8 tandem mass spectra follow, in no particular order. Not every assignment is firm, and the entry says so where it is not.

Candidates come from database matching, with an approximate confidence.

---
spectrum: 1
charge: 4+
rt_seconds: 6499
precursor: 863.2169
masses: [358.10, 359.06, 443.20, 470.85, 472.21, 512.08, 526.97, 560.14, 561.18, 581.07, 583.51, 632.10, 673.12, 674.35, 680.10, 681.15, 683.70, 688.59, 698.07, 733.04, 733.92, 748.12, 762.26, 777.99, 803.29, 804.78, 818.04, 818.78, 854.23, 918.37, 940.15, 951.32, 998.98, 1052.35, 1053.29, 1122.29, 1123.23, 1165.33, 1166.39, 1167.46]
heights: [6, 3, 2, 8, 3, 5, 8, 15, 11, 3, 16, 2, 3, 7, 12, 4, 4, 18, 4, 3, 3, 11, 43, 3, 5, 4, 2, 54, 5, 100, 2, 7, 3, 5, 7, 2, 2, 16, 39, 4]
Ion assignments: nothing assigned
Proposed peptides: not identified

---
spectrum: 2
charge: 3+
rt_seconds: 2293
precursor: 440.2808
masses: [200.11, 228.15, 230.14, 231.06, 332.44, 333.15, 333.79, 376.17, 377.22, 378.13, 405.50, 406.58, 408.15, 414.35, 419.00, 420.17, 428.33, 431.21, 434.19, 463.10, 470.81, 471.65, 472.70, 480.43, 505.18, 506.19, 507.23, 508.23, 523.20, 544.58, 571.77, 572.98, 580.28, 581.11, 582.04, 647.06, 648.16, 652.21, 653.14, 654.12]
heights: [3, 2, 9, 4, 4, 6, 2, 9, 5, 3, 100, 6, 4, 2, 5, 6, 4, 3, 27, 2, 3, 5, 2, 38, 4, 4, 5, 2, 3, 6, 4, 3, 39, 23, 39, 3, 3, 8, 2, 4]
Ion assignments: nothing assigned
Proposed peptides: not identified

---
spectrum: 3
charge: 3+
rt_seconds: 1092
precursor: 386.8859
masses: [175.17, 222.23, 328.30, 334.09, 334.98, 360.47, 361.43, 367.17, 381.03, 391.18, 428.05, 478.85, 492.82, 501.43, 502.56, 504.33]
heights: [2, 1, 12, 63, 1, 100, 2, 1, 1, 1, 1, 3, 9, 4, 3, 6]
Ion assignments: y1 175.17, y4 504.33, b4^2 328.30, b7^2 492.82
Proposed peptides:
- (+229.16)-GRPDISER [90%]
Formula: C45[13C]4H84N15[15N]O16
Precursor mass error: +0.3 ppm

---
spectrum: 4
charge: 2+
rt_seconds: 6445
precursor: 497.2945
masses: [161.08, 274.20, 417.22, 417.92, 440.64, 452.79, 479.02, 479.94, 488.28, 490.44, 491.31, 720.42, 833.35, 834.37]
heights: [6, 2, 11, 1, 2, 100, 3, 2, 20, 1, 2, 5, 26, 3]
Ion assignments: nothing assigned
Proposed peptides: unassigned

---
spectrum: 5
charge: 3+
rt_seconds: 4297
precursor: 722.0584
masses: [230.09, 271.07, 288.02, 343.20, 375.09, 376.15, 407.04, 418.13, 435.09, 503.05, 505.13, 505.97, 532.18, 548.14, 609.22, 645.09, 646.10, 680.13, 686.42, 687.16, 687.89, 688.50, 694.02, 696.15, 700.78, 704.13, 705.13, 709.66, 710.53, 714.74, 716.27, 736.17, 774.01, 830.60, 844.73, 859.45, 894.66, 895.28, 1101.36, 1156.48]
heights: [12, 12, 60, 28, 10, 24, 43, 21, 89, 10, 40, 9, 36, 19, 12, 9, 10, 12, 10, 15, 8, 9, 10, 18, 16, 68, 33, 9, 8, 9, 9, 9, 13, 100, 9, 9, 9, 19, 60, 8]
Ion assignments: nothing assigned
Proposed peptides: no reliable match

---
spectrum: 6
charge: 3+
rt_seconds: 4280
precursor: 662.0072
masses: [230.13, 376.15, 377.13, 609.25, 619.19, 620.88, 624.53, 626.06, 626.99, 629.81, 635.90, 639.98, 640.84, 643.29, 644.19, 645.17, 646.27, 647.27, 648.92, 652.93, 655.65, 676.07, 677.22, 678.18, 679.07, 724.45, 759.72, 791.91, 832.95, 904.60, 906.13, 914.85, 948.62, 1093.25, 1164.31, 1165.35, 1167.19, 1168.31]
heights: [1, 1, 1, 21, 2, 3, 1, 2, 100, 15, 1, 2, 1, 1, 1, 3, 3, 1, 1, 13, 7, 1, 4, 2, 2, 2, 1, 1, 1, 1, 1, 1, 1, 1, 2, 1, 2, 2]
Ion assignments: nothing assigned
Proposed peptides: not identified

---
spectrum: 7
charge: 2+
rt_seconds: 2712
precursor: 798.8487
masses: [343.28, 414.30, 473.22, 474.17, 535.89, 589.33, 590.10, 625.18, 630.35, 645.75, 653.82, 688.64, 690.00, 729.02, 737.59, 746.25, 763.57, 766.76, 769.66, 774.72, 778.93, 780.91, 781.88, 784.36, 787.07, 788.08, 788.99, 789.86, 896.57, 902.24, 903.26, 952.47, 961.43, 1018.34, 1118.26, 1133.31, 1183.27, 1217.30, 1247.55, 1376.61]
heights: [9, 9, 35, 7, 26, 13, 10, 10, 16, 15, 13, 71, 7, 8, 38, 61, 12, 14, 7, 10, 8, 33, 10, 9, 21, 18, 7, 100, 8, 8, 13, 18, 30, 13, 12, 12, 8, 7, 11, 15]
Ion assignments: nothing assigned
Proposed peptides: none found

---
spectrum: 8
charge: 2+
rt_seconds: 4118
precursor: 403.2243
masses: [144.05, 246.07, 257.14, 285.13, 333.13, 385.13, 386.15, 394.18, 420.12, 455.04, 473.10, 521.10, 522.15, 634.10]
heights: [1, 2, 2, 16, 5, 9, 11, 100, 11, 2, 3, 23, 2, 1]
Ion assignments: nothing assigned
Proposed peptides: unidentified

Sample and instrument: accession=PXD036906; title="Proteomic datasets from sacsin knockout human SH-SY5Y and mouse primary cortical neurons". The sample derives from Mus musculus. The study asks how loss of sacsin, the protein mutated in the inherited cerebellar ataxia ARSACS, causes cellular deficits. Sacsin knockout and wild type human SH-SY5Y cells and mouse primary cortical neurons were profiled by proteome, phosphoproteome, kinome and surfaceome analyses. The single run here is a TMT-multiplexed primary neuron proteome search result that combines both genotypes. Peptides were produced with trypsin as the protease. Fragmentation method: CID. Fragments were measured at unit resolution, so match them within 0.5 m/z.